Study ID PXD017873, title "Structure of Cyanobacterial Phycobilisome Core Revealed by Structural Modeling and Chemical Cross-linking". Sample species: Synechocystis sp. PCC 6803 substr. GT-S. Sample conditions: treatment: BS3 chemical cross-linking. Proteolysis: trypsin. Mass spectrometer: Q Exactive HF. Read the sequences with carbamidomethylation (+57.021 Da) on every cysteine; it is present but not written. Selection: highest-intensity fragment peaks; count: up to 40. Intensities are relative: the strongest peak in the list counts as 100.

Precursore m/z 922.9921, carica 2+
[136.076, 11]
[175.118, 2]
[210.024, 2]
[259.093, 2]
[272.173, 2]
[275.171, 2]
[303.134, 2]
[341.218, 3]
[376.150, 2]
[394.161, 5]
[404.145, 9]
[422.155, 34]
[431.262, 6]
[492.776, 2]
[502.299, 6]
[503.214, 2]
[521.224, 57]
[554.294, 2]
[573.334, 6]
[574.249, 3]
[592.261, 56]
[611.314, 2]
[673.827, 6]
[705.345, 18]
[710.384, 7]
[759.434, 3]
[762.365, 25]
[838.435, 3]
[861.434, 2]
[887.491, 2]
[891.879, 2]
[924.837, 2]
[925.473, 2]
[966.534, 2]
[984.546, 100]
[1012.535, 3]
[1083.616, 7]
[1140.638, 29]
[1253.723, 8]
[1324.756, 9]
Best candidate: (+27.99)-ETYVALGVPGASVAAGVQK 90%
PTMs: formylation on the N-terminus; Calculated monoisotopic mass: 1843.9680 Da; Precursor error: +0.9 ppm; Share of listed intensity explained: 91%; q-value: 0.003; Protein match: C-phycocyanin beta subunit (cpcB, Q54714); Protein's organism: Synechocystis sp.; Residues the ladder does not order: E1-T2, G10-A11, S12-V13, G16-V17, Q18-K19
Fragment annotation:
136.076,imm Y
259.093,b2
275.171,y2
341.218,int(VALG)
394.161,a3
404.145,b3-H2O
422.155,b3
431.262,y4
492.776,y11 2+
502.299,y5
503.214,b4-H2O
521.224,b4
573.334,y6
574.249,b5-H2O
592.261,b5
705.345,b6
759.434,y8
762.365,b7
861.434,b8
887.491,y10
966.534,y11-H2O
984.546,y11
1083.616,y12
1140.638,y13
1253.723,y14
1324.756,y15